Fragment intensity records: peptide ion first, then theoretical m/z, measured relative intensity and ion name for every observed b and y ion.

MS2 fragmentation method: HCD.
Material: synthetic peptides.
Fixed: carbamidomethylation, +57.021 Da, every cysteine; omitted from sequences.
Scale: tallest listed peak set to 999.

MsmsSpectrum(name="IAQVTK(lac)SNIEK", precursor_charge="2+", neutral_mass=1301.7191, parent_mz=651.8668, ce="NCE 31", data={147.113: (363, "y1"), 185.128: (534, "b2"), 276.155: (140, "y2"), 313.187: (654, "b3"), 389.239: (77, "y3"), 395.719: (38, "y6^2"), 412.255: (111, "b4"), 446.243: (125, "y7^2"), 503.282: (182, "y4"), 514.293: (32, "b9^2"), 559.806: (20, "y9^2"), 578.814: (60, "b10^2"), 590.314: (386, "y5"), 713.419: (194, "b6"), 790.430: (218, "y6"), 800.451: (4, "b7"), 891.478: (999, "y7"), 914.494: (19, "b8"), 990.547: (659, "y8"), 1027.578: (50, "b9"), 1118.605: (240, "y9"), 1189.642: (134, "y10")})

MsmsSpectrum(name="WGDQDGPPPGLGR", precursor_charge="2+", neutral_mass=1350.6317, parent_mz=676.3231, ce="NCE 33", data={175.119: (729, "y1"), 232.140: (168, "y2"), 244.108: (94, "b2"), 347.206: (91, "y7^2"), 359.135: (103, "b3"), 402.246: (72, "y4"), 499.299: (332, "y5"), 596.352: (444, "y6"), 693.404: (535, "y7"), 750.426: (999, "y8"), 865.453: (380, "y9"), 993.511: (82, "y10"), 1165.560: (182, "y12")})

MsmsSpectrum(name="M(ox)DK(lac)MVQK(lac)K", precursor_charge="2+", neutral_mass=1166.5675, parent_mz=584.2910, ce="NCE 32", data={147.113: (792, "y1"), 263.070: (121, "b2"), 347.151: (8, "b5^2"), 347.229: (685, "y2"), 411.180: (13, "b6^2"), 453.260: (95, "y6^2"), 463.186: (978, "b3"), 475.287: (430, "y3"), 510.773: (38, "y7^2"), 574.356: (619, "y4"), 594.226: (140, "b4"), 693.295: (69, "b5"), 705.396: (999, "y5"), 821.353: (26, "b6"), 905.512: (300, "y6"), 1020.539: (140, "y7"), 1021.469: (54, "b7")})

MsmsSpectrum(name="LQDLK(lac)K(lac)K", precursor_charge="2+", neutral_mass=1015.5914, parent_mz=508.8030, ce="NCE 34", data={147.113: (252, "y1"), 242.150: (190, "b2"), 330.718: (23, "y4^2"), 335.692: (18, "b5^2"), 347.229: (787, "y2"), 357.177: (159, "b3"), 452.261: (250, "y6^2"), 470.261: (47, "b4"), 547.345: (266, "y3"), 660.429: (182, "y4"), 670.377: (28, "b5"), 775.456: (817, "y5"), 903.515: (999, "y6")})

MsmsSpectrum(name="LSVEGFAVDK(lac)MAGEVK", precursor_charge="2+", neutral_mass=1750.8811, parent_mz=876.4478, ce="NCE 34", data={147.113: (999, "y1"), 201.123: (411, "b2"), 246.181: (124, "y2"), 429.234: (282, "b4"), 432.245: (172, "y4"), 503.282: (201, "y5"), 634.323: (132, "y6"), 834.439: (246, "y7"), 949.466: (315, "y8"), 1048.534: (131, "y9"), 1119.571: (186, "y10"), 1266.640: (114, "y11"), 1323.661: (119, "y12"), 1377.672: (115, "b13")})